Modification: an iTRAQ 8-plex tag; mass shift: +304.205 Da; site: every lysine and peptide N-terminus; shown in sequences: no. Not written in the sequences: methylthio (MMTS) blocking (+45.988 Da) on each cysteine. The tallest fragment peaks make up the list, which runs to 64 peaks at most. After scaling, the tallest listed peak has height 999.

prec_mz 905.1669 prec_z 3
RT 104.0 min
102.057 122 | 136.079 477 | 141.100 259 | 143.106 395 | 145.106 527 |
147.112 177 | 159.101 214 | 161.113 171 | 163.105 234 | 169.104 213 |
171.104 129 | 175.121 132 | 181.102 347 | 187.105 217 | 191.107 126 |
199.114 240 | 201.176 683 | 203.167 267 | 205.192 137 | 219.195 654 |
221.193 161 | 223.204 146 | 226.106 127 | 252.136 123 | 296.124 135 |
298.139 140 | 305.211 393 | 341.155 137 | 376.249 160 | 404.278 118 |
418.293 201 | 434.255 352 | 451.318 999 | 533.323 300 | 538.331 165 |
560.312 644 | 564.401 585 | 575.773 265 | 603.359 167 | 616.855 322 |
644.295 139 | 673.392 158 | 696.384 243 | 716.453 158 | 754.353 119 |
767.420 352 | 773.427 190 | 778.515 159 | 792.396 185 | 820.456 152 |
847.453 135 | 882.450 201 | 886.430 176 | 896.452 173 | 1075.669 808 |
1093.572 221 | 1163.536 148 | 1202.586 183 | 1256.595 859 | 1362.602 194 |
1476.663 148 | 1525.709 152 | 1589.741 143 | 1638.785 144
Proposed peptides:
1. EVYAN[Deamidated]GTTDPTALPAETILK (prob. 0.99)
Explained intensity: 33% | Bonds covered: 10 of 19 | Measured neutral mass: 2712.479 Da | Order not shown by the fragments: G6-D9, P10-A12, P14-I18
Peak annotations:
- 298.14: PAE internal
- 305.21: intact tag
- 434.26: b1
- 451.32: y1
- 533.32: b2
- 538.33: y7++
- 564.40: y2
- 696.38: b3
- 767.42: b4
- 882.45: b5
- 1075.67: y7
- 1256.60: b9
- 1525.71: b12

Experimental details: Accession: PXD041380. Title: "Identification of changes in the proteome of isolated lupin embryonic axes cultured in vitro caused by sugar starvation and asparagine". Organisms in this study: Lupinus albus and Lupinus mutabilis. The peptides result from digestion with trypsin. Instrument = Q Exactive.